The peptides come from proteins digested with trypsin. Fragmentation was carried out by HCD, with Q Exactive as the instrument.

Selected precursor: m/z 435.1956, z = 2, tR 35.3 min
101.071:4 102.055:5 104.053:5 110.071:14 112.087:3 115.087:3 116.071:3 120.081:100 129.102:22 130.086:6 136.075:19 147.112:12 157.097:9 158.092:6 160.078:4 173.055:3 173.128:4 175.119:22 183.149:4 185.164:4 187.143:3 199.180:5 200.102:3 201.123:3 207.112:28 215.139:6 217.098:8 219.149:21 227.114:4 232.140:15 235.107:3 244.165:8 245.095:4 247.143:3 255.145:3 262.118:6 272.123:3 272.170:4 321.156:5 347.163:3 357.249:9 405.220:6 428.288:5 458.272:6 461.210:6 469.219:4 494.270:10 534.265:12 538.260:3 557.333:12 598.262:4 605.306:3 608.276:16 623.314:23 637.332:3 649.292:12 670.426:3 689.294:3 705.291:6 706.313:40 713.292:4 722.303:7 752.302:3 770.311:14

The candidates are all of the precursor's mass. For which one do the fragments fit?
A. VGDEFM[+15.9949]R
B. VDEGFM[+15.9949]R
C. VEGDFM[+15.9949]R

(A)
How many b and y ions match? 7 for A, 3 for B and 3 for C.

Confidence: 99%
Annotated peaks: imm(E) 102.055 | imm(M) 104.053 | imm(R-NH3) 112.087 | imm(F) 120.081 | a2 129.102 | b2 157.097 | y1-NH3 158.092 | y1 175.119 | b3 272.123 | y3-CH4SO 405.220 | y3 469.219 | y4-CH4SO 534.265 | y4 598.262 | y5-CH4SO 649.292 | y6-CH4SO 706.313 | y5 713.292 | y6-H2O 752.302 | y6 770.311